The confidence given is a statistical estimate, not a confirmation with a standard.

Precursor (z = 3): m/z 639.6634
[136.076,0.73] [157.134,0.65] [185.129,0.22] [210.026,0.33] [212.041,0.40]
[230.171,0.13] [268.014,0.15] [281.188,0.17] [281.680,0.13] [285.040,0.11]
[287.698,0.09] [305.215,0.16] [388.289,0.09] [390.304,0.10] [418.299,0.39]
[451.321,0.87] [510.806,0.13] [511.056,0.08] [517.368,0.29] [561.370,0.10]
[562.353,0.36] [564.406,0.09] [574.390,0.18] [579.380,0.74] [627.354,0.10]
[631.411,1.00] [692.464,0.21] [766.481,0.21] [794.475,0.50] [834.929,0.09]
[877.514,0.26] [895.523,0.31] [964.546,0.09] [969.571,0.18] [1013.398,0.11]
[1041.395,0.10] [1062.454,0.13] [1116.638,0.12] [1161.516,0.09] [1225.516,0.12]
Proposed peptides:
1) ALSNM[Oxidation]MHFGGYIQK[TMTpro] - 55%
2) ALSNMM[Oxidation]HFGGYIQK[TMTpro] - 45%
The doubt is over which residue is modified.
Protein: Troponin T, cardiac muscle (Tnnt2, P50752) | Organism: Mus musculus
Annotation, assuming the first: 136.076 is imm. Y, 157.134 is a2, 185.129 is b2, 281.680 is y2-NH3^2, 305.215 is whole tag, 451.321 is y1, 561.370 is y2-H2O, 562.353 is y2-NH3, 579.380 is y2, 627.354 is y8^2, 692.464 is y3, 895.523 is y5-NH3, 969.571 is y6, 1062.454 is b10, 1116.638 is y7, 1161.516 is b11-CH4SO, 1225.516 is b11

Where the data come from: The sample comes from Mus musculus. Digestion: trypsin. Instrument: Orbitrap Fusion Lumos (fragmentation by HCD).